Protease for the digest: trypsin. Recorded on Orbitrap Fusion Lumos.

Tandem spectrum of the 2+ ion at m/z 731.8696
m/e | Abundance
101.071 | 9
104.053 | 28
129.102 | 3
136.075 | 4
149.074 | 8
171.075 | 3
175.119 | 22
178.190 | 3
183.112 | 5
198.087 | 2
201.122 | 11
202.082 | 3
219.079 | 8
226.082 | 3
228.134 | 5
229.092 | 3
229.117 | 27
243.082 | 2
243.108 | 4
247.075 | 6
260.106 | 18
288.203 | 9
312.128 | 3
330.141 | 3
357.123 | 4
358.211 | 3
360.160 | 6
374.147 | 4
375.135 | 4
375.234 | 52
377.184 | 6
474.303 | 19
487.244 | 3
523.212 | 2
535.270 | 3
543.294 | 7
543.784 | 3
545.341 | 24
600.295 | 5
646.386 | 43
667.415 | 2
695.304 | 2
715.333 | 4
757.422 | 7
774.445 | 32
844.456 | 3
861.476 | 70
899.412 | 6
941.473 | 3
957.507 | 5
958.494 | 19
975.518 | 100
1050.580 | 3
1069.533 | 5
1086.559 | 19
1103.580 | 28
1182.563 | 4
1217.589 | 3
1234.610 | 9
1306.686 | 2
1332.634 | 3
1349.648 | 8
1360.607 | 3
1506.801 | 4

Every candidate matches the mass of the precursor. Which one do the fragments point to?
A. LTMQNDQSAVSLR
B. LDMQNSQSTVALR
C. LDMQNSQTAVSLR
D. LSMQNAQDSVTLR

C, peptide LDMQNSQTAVSLR.

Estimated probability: 99%
Matched peaks: Q immonium = 101.071, M immonium = 104.053, y1 = 175.119, a2 = 201.122, int. NS = 202.082, int. DM-28 = 219.079, b2 = 229.117, int. QN = 243.108, int. DM = 247.075, int. MQ = 260.106, y2 = 288.203, int. QNS-18 = 312.128, int. QNS = 330.141, y3-17 = 358.211, b3 = 360.160, int. MQN = 374.147, int. DMQ = 375.135, y3 = 375.234, y4 = 474.303, y10-18^2 = 543.294, y10-17^2 = 543.784, y5 = 545.341, y6 = 646.386, y7-17 = 757.422, y7 = 774.445, y8-17 = 844.456, y8 = 861.476, y9-18 = 957.507, y9-17 = 958.494, y9 = 975.518, y10-17 = 1086.559, y10 = 1103.580, y11-17 = 1217.589, y11 = 1234.610, y12 = 1349.648